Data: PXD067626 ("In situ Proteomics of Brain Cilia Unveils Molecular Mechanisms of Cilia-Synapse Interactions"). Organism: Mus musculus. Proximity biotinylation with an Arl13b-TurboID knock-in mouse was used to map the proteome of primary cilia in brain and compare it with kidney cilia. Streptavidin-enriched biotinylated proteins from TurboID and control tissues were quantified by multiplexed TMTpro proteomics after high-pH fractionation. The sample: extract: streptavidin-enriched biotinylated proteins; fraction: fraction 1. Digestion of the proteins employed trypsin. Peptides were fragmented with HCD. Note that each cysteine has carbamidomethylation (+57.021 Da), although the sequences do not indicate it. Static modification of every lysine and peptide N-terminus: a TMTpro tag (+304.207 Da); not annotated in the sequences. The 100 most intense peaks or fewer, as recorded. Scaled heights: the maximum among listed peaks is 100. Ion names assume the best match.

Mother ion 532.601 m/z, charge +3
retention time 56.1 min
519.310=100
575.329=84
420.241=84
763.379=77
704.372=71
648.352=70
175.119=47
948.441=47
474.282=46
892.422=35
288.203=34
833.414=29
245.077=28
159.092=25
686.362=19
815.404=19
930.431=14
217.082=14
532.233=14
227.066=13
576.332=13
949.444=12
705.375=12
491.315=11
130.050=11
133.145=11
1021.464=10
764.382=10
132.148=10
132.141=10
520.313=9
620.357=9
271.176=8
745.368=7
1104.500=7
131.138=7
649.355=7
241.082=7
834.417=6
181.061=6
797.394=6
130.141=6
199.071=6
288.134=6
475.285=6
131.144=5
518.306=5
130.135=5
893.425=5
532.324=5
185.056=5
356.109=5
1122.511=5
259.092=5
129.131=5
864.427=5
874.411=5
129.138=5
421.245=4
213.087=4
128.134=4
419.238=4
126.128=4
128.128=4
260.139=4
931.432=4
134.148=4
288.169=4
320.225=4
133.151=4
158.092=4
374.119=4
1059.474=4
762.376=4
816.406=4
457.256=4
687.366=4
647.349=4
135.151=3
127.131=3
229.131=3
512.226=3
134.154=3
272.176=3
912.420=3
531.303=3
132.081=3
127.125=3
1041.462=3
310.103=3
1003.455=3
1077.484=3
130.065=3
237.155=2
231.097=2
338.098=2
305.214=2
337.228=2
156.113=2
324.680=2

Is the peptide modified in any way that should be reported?
No modifications to list.

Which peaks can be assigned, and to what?
  175.119 y1
  288.203 y2
  474.282 y3
  575.329 y4
  288.169 y4 2+
  704.372 y5
  833.414 y6
  948.441 y7
  1077.484 y8
  420.241 b1
  519.310 b2
  648.352 b3
  763.379 b4
  892.422 b5
  1021.464 b6
  1122.511 b7
  158.092 y1-NH3
  271.176 y2-NH3
  457.256 y3-NH3
  229.131 y3-NH3 2+
  686.362 y5-H2O
  815.404 y6-H2O
  930.431 y7-H2O
  1059.474 y8-H2O
  745.368 b4-H2O
  874.411 b5-H2O
  1003.455 b6-H2O
  1104.500 b7-H2O
  491.315 a2
  620.357 a3
  864.427 a5
  213.087 int. ET-H2O
  217.082 int. ED-CO
  227.066 int. ED-H2O
  231.097 int. ET
  241.082 int. EE-H2O
  245.077 int. ED
  259.092 int. EE
  260.139 int. TW-CO
  288.134 int. TW
  356.109 int. EDE-H2O
  374.119 int. EDE
  159.092 immonium W
  305.214 cleaved tag
  126.128 reporter
  127.125 reporter
  127.131 reporter
  128.128 reporter
  128.134 reporter
  129.131 reporter
  129.138 reporter
  130.135 reporter
  130.141 reporter
  131.138 reporter
  131.144 reporter
  132.141 reporter
  132.148 reporter
  133.145 reporter
  133.151 reporter
  134.148 reporter
  134.154 reporter
  135.151 reporter
  421.245 b1 13C
  475.285 y3 13C
  520.313 b2 13C
  576.332 y4 13C
  649.355 b3 13C
  687.366 y5-H2O 13C
  705.375 y5 13C
  764.382 b4 13C
  816.406 y6-H2O 13C
  834.417 y6 13C
  893.425 b5 13C
  931.432 y7-H2O 13C
  949.444 y7 13C

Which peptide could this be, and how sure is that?
DVEDEETWIR (prob. 99%)

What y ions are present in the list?
y1, y2, y3, y4, y5, y6, y7 and y8.

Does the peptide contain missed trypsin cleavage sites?
No missed cleavages.

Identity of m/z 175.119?
m/z 175.119 corresponds to y1, i.e. the last residue (R), charge 1+.